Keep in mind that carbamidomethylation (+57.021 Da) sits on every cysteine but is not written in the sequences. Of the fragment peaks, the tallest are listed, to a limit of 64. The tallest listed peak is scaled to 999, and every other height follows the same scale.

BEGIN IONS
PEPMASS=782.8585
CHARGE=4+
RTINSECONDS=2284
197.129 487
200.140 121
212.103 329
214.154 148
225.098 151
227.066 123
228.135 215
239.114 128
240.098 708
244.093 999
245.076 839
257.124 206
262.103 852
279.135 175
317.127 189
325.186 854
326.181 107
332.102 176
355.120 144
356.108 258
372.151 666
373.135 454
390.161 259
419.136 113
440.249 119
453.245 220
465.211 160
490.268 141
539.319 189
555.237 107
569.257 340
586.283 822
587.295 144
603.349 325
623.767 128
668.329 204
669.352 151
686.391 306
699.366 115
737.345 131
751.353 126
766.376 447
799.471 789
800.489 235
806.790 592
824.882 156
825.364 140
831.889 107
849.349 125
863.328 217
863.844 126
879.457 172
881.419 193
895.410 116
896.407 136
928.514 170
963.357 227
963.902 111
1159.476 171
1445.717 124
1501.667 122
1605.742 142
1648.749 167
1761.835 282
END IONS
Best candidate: SHSENICHEDCQDLLSPNLLSTISCAK (0.60)
Neutral mass: 3127.405 Da
Marked peaks: y2-H2O 200.140, b2 225.098, y4 465.211, y7 766.376, b13^2 806.790, b14^2 863.328, y8 879.457
Likely interfering peptide: GVCGNSCVEPVKDVFLPVQQD/3 at m/z 783.04, with y2 262.103, b3 317.127, y3 390.161, y5 586.283, y6 699.366, b9 963.357, b14 1501.667, b15 1648.749, b16 1761.835

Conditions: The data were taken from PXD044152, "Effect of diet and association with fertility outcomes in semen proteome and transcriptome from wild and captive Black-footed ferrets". The sample derives from Mustela nigripes. Proteolysis was carried out with trypsin.